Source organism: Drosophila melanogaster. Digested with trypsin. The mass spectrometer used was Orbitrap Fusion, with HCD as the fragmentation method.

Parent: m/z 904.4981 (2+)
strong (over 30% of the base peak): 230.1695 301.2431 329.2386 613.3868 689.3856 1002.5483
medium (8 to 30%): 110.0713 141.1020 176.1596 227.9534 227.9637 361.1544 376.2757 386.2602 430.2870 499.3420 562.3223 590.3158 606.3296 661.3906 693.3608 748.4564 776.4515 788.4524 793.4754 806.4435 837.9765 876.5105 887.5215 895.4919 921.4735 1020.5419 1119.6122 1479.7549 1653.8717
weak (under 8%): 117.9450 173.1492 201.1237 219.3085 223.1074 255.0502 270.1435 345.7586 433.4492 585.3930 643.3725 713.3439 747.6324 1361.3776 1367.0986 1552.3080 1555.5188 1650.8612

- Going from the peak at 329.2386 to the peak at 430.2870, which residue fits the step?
  A gap of 101.0484 fits threonine (T), residue mass 101.0477.

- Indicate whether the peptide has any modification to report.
  Yes, the following: a TMT 6/10/11-plex tag on the N-terminus, carbamidomethylation on C3 and a TMT 6/10/11-plex tag on K10.

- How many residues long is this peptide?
  12 residues.

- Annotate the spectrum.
  201.1237  int IS
230.1695  cleaved tag
301.2431  a1
329.2386  b1
361.1544  int TC[Carbamidomethyl]V
430.2870  b2
562.3223  a3
590.3158  b3
606.3296  y3
661.3906  a4
689.3856  b4
693.3608  y4
788.4524  b5
806.4435  y5
837.9765  b11 2+
887.5215  b6
895.4919  p-H2O 2+
921.4735  y6
1002.5483  b7
1020.5419  y7
1119.6122  y8
1479.7549  y11

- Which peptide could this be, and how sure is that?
  [TMT6plex]-VTC[Carbamidomethyl]VVVDISK[TMT6plex]DD (prob. 99%)